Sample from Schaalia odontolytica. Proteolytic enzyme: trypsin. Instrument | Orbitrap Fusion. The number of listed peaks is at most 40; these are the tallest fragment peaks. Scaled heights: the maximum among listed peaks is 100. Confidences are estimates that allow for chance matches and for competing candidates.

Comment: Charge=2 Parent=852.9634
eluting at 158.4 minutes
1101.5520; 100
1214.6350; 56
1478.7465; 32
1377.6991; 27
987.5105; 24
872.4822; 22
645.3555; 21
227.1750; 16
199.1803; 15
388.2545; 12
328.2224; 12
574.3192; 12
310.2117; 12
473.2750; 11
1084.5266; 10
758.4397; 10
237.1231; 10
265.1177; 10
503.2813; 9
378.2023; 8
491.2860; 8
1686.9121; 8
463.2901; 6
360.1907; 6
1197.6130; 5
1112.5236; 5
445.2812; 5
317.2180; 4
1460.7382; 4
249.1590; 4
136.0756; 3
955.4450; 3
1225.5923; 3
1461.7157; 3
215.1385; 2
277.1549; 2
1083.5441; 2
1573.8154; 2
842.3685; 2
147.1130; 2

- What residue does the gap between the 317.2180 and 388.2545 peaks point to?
  The gap is 71.0365, which matches alanine (A), residue mass 71.0371.

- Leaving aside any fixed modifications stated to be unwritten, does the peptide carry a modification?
  No modification to report.

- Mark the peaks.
  136.08 = immonium Y; 147.11 = y1; 199.18 = a2; 215.14 = int(LT); 227.18 = b2; 237.12 = int(TY-CO); 249.16 = int(YI-CO); 265.12 = int(TY); 277.15 = int(YI); 310.21 = b3-H2O; 317.22 = y3; 328.22 = b3; 360.19 = int(LTY-H2O); 378.20 = int(LTY); 388.25 = y4; 463.29 = a4; 473.28 = b4-H2O; 491.29 = b4; 503.28 = y5; 574.32 = y6; 645.36 = y7; 758.44 = y8; 872.48 = y9; 987.51 = y10; 1083.54 = y11-H2O; 1084.53 = y11-NH3; 1101.55 = y11; 1197.61 = y12-NH3; 1214.64 = y12; 1377.70 = y13; 1460.74 = y14-H2O; 1461.72 = y14-NH3; 1478.75 = y14; 1573.82 = y15-H2O

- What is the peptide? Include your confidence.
  #1 ILTYINDNLAADAGIK - almost certain

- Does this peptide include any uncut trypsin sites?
  Zero.